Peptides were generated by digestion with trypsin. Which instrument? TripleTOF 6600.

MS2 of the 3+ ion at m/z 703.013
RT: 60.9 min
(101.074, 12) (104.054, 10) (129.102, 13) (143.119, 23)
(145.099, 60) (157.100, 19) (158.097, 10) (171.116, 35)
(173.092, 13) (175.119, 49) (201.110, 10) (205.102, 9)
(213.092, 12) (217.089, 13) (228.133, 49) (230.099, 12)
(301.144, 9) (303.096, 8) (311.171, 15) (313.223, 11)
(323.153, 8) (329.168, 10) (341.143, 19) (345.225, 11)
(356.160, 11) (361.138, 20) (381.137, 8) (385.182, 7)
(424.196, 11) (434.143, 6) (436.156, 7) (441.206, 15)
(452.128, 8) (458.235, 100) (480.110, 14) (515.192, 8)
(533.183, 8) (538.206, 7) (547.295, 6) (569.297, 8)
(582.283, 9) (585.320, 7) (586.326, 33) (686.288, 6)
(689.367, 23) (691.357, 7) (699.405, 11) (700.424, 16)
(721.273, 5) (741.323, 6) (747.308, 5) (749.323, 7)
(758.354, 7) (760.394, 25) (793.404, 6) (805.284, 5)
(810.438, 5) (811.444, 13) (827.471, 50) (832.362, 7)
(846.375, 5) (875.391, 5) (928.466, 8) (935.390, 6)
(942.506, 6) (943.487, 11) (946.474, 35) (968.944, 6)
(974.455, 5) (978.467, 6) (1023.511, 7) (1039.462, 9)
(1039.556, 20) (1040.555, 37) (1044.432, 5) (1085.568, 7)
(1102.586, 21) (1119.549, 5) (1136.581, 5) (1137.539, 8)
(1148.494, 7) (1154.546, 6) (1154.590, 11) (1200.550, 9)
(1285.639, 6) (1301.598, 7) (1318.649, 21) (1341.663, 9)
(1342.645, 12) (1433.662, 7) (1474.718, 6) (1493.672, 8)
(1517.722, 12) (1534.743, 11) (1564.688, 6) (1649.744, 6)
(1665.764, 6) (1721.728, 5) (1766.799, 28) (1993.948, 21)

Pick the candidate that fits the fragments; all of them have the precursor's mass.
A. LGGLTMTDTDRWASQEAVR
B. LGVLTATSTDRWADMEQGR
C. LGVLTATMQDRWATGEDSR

Candidate A, LGGLTMTDTDRWASQEAVR.

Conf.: confident, 99%
What each peak is: {"175.12": "y1", "345.23": "y3", "689.37": "y6", "760.39": "y7", "946.47": "y8", "1102.59": "y9", "1318.65": "y11", "1433.66": "y12", "1534.74": "y13", "1665.76": "y14", "1766.80": "y15", "968.94": "y17^2", "1993.95": "y18", "171.12": "b2", "228.13": "b3", "928.47": "y8-H2O", "1085.57": "y9-NH3", "1301.60": "y11-NH3", "1517.72": "y13-NH3", "875.39": "y15-NH3^2", "143.12": "a2", "104.05": "immonium M"}